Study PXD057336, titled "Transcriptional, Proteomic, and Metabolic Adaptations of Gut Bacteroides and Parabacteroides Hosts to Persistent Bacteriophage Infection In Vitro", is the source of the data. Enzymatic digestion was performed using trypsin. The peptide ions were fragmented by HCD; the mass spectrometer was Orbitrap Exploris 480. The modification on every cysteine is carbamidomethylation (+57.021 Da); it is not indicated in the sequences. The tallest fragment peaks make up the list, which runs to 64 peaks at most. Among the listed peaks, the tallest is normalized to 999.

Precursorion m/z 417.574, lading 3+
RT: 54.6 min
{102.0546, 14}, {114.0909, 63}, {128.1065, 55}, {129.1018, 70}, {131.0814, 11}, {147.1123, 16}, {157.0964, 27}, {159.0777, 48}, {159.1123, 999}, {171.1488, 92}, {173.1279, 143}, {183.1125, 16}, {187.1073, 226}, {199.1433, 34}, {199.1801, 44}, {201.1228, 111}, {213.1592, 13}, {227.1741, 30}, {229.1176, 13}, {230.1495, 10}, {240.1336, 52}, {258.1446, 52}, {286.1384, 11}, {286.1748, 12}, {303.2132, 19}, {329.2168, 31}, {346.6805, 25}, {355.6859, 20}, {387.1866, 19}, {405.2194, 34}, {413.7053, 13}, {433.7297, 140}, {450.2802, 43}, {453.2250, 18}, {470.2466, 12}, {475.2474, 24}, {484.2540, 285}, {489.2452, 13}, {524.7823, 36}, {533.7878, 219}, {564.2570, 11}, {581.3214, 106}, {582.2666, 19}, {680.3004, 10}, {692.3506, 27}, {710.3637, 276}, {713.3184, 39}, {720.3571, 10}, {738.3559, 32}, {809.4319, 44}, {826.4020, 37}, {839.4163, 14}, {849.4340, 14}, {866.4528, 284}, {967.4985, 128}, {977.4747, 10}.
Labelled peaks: 147.1123 y1, 713.3184 y6, 826.4020 y7, 413.7053 y7(2+), 470.2466 y8(2+), 199.1433 b2, 129.1018 y1-H2O, 258.1446 y2-NH3, 171.1488 a2, 102.0546 immonium E
Possible sequences: {"VVLLLGDEHQK": 0.90}
Calculated mass: 1249.7030 Da
Neutral mass: 1249.700 Da
Probably mixed in: SVVTGVEMFRK, 3+, precursor 418.23. Ions: 187.1073 b2, 286.1748 b3, 303.2132 y2, 450.2802 y3, 581.3214 y4, 710.3637 y5, 809.4319 y6, 866.4528 y7, 967.4985 y8